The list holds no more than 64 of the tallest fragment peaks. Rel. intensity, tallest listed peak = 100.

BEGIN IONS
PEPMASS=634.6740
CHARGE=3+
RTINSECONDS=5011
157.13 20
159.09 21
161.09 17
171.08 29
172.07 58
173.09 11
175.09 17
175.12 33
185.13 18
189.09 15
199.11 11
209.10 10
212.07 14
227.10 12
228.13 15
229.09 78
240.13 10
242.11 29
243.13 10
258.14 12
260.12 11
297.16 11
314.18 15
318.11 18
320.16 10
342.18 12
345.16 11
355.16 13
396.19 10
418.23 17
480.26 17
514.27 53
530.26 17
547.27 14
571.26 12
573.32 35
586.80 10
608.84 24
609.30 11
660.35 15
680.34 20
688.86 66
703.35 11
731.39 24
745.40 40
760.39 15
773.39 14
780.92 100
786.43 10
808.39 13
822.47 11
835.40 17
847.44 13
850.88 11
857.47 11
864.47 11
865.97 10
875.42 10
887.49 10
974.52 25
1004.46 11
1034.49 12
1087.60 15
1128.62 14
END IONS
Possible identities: {"NGGIAIC[+57.0215]APIAPYATTRR": "almost certain"}
Formula: C82H136N26O24S
Theoretical neutral mass: 1900.9942 Da
Precursor error: +3.2 ppm
Intensity explained: 47%
Bonds covered: 9 of 17
Protein: Adenylyl-sulfate kinase (sat, Q5LV02)
Order taken from the database: N1-G2, P9-A11, P12-R17
Matched peaks: y1 = 175.12, y7 = 864.47, y10++ = 573.32, y11++ = 608.84, y12++ = 688.86, y13++ = 745.40, y14++ = 780.92, y16++ = 865.97, b2 = 172.07, b3 = 229.09, b4 = 342.18, y7-NH3 = 847.44, y10-NH3 = 1128.62, b3-NH3 = 212.07, b5-NH3 = 396.19, IA-CO internal = 157.13, AT internal = 173.09, IA internal = 185.13, GGI internal = 228.13, AIC[+57.0215] internal = 345.16
Probable second peptide in the scan: STAALNEKLSGVALEAAEK [z=3] - b2 = 189.09, b3 = 260.12, y4 = 418.23, y5 = 547.27, y6 = 660.35, y7 = 731.39, y9 = 887.49, y10 = 974.52, y11 = 1087.60

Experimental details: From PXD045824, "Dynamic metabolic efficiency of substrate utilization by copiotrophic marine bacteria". The study's record names Alteromonas macleodii and Ruegeria pomeroyi DSS-3. The proteins had been digested by trypsin. The data come from Orbitrap Fusion.